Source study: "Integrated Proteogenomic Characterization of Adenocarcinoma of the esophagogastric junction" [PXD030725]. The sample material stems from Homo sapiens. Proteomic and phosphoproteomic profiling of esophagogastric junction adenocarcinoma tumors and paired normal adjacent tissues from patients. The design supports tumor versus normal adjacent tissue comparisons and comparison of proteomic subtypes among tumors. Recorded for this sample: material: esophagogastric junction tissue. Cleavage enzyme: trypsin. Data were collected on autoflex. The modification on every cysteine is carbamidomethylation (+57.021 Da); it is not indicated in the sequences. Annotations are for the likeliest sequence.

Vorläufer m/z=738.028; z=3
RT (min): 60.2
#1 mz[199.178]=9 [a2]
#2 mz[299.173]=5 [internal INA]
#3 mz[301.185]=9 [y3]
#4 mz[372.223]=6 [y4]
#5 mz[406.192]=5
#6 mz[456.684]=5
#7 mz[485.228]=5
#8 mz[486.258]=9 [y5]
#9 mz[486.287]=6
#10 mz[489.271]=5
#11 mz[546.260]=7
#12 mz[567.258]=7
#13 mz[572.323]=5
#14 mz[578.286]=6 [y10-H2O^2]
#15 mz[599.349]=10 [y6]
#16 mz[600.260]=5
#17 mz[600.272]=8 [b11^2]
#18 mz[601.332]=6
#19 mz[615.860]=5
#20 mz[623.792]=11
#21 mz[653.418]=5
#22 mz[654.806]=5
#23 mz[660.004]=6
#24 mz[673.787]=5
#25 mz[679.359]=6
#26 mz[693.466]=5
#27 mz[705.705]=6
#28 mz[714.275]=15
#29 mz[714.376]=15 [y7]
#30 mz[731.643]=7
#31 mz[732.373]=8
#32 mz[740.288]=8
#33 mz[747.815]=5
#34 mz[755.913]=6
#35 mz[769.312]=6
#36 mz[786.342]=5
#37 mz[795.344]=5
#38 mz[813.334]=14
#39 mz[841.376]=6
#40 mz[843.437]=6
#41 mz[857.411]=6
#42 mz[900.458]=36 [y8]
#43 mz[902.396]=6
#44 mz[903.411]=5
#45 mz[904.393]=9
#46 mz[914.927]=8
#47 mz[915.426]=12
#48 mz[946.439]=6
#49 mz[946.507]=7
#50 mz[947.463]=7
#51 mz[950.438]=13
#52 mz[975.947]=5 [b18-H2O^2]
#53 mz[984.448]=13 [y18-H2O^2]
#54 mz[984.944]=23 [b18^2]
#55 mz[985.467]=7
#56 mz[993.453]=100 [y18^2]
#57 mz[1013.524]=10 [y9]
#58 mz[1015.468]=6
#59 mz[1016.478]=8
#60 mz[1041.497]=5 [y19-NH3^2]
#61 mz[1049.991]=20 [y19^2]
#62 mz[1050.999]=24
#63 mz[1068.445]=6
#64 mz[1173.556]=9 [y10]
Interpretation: LLSASDDHTVCLWDINAGPK
How sure: confident, 99%
Alternatives: none found
PTMs: only the fixed ones
Monoisotopic mass: 2211.0630 Da
Intensity explained: 47%
Bond coverage: 11 of 19
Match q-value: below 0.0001
Protein: Histone-binding protein RBBP7 (RBBP7, Q16576)
Precursor neutral mass: 2211.062 Da